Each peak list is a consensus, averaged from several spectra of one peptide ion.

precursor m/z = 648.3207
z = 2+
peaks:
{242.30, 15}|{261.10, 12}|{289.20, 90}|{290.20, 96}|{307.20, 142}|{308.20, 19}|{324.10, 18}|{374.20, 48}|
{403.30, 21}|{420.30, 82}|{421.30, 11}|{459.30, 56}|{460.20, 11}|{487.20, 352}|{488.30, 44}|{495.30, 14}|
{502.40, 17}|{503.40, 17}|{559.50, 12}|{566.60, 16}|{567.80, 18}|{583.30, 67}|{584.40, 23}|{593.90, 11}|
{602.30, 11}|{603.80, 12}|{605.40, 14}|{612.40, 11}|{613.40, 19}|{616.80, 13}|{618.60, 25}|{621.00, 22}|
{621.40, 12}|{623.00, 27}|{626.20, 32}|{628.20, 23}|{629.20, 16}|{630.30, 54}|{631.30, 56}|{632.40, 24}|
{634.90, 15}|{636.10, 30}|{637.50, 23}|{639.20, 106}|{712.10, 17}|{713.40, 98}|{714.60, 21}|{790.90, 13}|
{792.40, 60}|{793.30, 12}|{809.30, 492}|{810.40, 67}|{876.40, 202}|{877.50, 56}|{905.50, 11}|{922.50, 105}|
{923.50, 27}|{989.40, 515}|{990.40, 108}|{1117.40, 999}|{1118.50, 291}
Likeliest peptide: YPILPEYLQC[+57.0215] - 0.99
Formula: C61H90N12O17S | Matched intensity: 86% | Source protein: Ovalbumin (SERPINB14, P01012)
Peak labels: y2 at 307.20, y3 at 420.30, y4 at 583.30, y6 at 809.30, y7 at 922.50, b3 at 374.20, b4 at 487.20, b6 at 713.40, b7 at 876.40, b8 at 989.40, b9 at 1117.40, y2-H2O at 289.20, y2-NH3 at 290.20, y3-NH3 at 403.30, y6-NH3 at 792.40, a4 at 459.30, precursor-H2O++ at 639.20, y3 isotope at 421.30, b4 isotope at 488.30, b6 isotope at 714.60, y6-NH3 isotope at 793.30, y6 isotope at 810.40, b7 isotope at 877.50, y7 isotope at 923.50, b8 isotope at 990.40, b9 isotope at 1118.50

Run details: This one is from Gallus gallus. The experiment used CID for fragmentation. The fragment scans are low resolution (about ±0.5 m/z).